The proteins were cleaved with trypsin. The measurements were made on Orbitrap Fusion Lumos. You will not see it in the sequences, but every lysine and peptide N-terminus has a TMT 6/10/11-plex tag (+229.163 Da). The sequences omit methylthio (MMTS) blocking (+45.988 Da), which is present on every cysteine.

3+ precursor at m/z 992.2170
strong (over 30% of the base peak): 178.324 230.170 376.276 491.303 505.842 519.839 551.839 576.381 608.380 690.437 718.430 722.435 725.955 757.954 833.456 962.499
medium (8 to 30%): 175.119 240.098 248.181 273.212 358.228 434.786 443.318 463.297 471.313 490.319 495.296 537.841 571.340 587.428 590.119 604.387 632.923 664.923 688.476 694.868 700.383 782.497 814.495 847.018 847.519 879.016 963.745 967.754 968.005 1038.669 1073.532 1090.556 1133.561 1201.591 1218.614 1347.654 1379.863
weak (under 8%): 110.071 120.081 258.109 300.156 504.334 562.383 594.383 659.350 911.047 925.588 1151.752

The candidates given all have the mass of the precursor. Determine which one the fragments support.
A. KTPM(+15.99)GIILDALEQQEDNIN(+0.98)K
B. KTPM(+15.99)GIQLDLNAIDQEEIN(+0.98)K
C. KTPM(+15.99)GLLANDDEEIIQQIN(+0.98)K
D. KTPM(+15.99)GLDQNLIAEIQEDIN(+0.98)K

Best fit: A
b and y ions with a match: 19 for A, 8 for B, 8 for C and 8 for D.

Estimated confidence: near certain
Ions assigned: 230.170 is intact tag | 240.098 is int(EQ-H2O) | 258.109 is int(EQ) | 300.156 is int(LDA) | 376.276 is y1 | 491.303 is y2 | 495.296 is b5(2+) | 551.839 is b6(2+) | 587.428 is b1 | 604.387 is y3 | 608.380 is b7(2+) | 664.923 is b8(2+) | 688.476 is b2 | 718.430 is y4 | 722.435 is b9(2+) | 757.954 is b10(2+) | 814.495 is b11(2+) | 833.456 is y5 | 879.016 is b12(2+) | 925.588 is b5-CH4SO | 962.499 is y6 | 1038.669 is b6-CH4SO | 1073.532 is y7-NH3 | 1090.556 is y7 | 1151.752 is b7-CH4SO | 1201.591 is y8-NH3 | 1218.614 is y8 | 1347.654 is y9 | 1379.863 is b9-CH4SO